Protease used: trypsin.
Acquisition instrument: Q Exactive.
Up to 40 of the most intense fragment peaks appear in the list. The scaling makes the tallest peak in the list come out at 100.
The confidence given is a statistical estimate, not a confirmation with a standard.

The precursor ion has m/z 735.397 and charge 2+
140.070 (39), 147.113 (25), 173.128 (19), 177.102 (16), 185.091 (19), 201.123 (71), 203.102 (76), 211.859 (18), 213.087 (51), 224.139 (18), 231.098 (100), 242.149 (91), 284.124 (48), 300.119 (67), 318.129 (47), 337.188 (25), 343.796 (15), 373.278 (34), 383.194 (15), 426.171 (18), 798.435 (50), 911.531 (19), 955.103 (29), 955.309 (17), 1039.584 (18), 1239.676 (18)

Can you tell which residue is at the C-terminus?
K, that is, lysine.

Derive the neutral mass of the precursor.
Using (m/z − 1.00728) × 2, the mass is 1468.779 Da.

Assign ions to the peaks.
- b2, 231.098
- int(LQ), 242.149
- a2, 203.102
- int(SL), 201.123
- b3-H2O, 300.119
- b2-H2O, 213.087
- y6, 798.435
- b3, 318.129
- y3, 373.278
- y1, 147.113
- int(SL-CO), 173.128
- y7, 911.531
- y8, 1039.584
- y10, 1239.676

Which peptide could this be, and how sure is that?
TESLQIFYDLLK
How sure: 0.99

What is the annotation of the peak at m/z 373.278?
At m/z 373.278: y3, corresponding to the last 3 residues (LLK), charge 1+.

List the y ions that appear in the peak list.
y1, y3, y6, y7, y8 and y10.

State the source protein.
DNA polymerase III subunit delta (holA, P54459), residues 232 to 243.